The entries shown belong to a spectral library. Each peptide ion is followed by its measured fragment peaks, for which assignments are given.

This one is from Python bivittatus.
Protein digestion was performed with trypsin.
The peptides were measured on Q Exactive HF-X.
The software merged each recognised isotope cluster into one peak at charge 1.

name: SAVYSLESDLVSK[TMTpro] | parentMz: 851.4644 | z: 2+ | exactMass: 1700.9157
M/Z	norm. int.	label
120.0810	5
136.0757	20	Imm-Y
159.0764	12	b2
173.1285	3	int. SL-CO
175.1190	6
201.1234	5	int. SL
213.1234	8
230.1702	9
233.1803	3
235.1439	3	int. VY-CO
240.1343	3	b3-H2O
243.1339	4	int. LE
251.1026	5	int. YS
258.1449	32	b3
263.1390	3	int. VY
274.1873	6
305.2144	8	intact tag
316.1502	3	int. SDL
323.1714	5
326.2076	3
327.1663	5
330.1659	6	int. SLE
332.1085	3	int. ESD
332.1604	5
341.1819	10
346.1761	6
376.2514	5
388.2878	4
391.1611	4
403.1982	3	b4-H2O
421.2093	5	b4
440.2505	9
445.1919	3	int. LESD
451.3201	33	y1
472.2187	4
490.2299	6	b5-H2O
493.2291	4	int. YSLE
508.2402	5	b5
514.2145	4
520.3419	3	y2-H2O
538.3524	100	y2
603.3143	5	b6-H2O
615.3784	4
621.3315	5
627.2981	3
637.4207	44	y3
744.4219	3
750.3681	3	b7
750.5048	22	y4
770.3839	14
865.5316	15	y5
932.5013	5
948.5110	3
952.5638	30	y6
1015.4542	4
1063.5957	5	y7-H2O
1069.5302	3
1081.6068	19	y7
1194.6907	6	y8
1215.5706	3
1281.7238	9	y9
1540.7385	15
1545.7549	24
1701.8767	27
//
Conf.: almost certain, 99%

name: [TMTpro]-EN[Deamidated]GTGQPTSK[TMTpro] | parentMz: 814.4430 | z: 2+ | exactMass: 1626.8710
M/Z	norm. int.	label
230.1702	9
232.1769	2
233.1803	3
305.2143	5	intact tag
323.2248	1
388.2878	2
406.2624	1	a1
434.2570	8	b1
451.3199	7	y1
538.3523	8	y2
549.2842	16	b2
576.3165	2
581.3355	2
606.3056	3	b3
639.4001	2	y3
679.3588	2	a4
707.3528	5	b4
718.4415	2	y4-H2O
736.4525	42	y4
764.3730	6	b5
781.4009	4
846.5020	1	y5-H2O
847.4869	2	y5-NH3
864.4390	7	a6
864.5112	1	y5
874.4238	2	b6-H2O
892.4335	30	b6
919.4660	1
921.5333	5	y6
924.4843	2
1022.5798	2	y7
1079.6019	13	y8
1090.5338	3	b8
1159.5526	1	b9-H2O
1177.5625	2	b9
1194.6306	4	y9
1323.6716	2
1395.7036	2
1398.7181	3
1435.7252	2
1449.7271	4
1453.7388	9
1466.7404	25
1471.7574	54
1583.8511	1
1609.8632	9
1627.8779	100	parent
//
Conf.: almost certain, 99%

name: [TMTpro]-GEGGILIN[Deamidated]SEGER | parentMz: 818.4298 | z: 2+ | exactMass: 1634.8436
M/Z	norm. int.	label
110.0716	3
112.0872	2	Imm-R-NH3
136.0757	2
158.0923	2	y1-NH3
159.1002	1
175.1189	14	y1
230.1700	6
232.1766	1
233.1801	2
292.1293	2
305.2143	4	intact tag
323.2247	3
344.1564	2	y3-NH3
361.1827	7	y3
362.2359	2	b1
376.2514	2
404.2827	1
433.2731	1
451.3199	2
491.2785	3	b2
546.3583	2
577.2575	37	y5
605.3212	3	b4
609.3888	1
690.4095	2	a5
692.2854	3	y6
718.4053	8	b5
801.4564	1
806.3707	1
831.4886	5	b6
832.4921	5	b6+i
919.4573	2
944.5737	1	b7
945.5791	2
1059.5999	10	b8
1088.5579	2	y10
1146.5789	8
1275.6249	1
1276.6791	1
1332.6459	2
1404.6794	2
1407.6886	3
1458.6934	4
1462.7104	10
1475.7146	32
1480.7311	60
1505.7125	3
1509.7301	2
1618.8400	3
1636.8519	100
//
Conf.: almost certain, 99%